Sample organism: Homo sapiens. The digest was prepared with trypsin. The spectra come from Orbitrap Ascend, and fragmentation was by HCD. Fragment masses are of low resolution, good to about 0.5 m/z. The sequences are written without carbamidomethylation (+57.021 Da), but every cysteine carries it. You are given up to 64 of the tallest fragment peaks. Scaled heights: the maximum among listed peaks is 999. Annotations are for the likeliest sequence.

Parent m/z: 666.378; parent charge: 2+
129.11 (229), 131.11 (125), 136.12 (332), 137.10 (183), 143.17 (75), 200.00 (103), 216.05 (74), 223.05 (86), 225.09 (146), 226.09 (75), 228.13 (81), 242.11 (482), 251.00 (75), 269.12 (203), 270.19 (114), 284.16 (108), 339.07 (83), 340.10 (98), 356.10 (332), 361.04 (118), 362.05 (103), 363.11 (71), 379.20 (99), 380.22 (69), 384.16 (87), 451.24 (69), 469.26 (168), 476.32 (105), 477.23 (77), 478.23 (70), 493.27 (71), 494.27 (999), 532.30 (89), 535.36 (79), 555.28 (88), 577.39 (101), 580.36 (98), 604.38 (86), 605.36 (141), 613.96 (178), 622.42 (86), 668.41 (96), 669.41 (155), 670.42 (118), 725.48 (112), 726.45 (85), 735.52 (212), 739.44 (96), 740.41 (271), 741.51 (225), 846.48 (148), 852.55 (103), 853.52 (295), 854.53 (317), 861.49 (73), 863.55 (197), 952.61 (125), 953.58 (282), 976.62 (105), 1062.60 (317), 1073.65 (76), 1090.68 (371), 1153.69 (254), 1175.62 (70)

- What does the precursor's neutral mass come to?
  1330.741 Da, where the mass equals 2 times (m/z − 1.00728).

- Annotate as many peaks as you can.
  340.10: y3+ | 494.27: y5+ | 622.42: y6+ | 735.52: y7+ | 863.55: y8+ | 976.62: y9+ | 1090.68: y10+ | 242.11: b2+ | 356.10: b3+ | 469.26: b4+ | 379.20: y4-H2O+ | 476.32: y5-H2O+ | 605.36: y6-NH3+ | 846.48: y8-NH3+ | 1073.65: y10-NH3+ | 225.09: b2-NH3+ | 339.07: b3-NH3+ | 451.24: b4-H2O+ | 580.36: b5-NH3+

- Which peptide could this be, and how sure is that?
  LQNLQLQPGNAK[Label:13C(6)15N(2)]
ID confidence: 0.99
Alternatives: none

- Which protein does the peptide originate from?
  Sterol carrier protein 2 (SCP2, P22307), residues 535 to 546.

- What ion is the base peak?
  Ion y5+ is the peak at m/z 494.27: the last 5 residues (PGNAK), charge 1+.

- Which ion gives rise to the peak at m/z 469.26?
  The annotation at m/z 469.26 is b4+, which stands for the first 4 residues (LQNL), charge 1+.

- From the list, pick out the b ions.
  b2, b3 and b4.